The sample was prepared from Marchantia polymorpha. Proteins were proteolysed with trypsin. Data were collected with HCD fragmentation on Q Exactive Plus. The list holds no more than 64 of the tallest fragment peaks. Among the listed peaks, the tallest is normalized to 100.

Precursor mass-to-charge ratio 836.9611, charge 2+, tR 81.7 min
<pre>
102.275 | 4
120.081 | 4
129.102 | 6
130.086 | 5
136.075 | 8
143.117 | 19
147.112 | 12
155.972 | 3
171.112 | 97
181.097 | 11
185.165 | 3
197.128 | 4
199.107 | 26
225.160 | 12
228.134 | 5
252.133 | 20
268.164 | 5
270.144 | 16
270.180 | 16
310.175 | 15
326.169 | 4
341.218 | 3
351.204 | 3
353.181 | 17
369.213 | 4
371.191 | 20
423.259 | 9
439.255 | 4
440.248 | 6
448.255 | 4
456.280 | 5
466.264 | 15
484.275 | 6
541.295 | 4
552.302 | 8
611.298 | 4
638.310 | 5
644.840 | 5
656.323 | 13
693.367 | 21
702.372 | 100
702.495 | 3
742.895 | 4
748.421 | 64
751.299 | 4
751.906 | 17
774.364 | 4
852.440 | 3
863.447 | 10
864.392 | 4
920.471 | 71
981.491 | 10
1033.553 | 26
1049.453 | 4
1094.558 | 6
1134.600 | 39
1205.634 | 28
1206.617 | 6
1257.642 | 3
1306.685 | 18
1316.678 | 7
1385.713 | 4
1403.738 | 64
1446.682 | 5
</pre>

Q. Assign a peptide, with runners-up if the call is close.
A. AVVPTATIGDPVELYK
Estimated confidence: very strong, 99%
Also possible: none close

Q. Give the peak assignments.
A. {"y1-18": 129.102, "y1-17": 130.086, "imm. Y": 136.075, "a2": 143.117, "y1": 147.112, "b2": 171.112, "PT-18 internal": 181.097, "VP internal": 197.128, "PT internal": 199.107, "PTA-18 internal": 252.133, "PTA internal": 270.144, "b3": 270.180, "y2": 310.175, "PVE internal": 326.169, "VPTA internal": 369.213, "PTAT internal": 371.191, "y3": 423.259, "PVEL internal": 439.255, "PTATI internal": 484.275, "PTATIG internal": 541.295, "y4": 552.302, "y12-18^2": 644.840, "y13-18^2": 693.367, "y13^2": 702.372, "y14-18^2": 742.895, "y6": 748.421, "y14^2": 751.906, "y7": 863.447, "y8": 920.471, "y9": 1033.553, "y10": 1134.600, "y11": 1205.634, "y12": 1306.685, "y13": 1403.738}

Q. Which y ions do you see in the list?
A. y1, y2, y3, y4, y6, y7, y8, y9, y10, y11, y12, y13 and y14.

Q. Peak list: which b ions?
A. b2 and b3.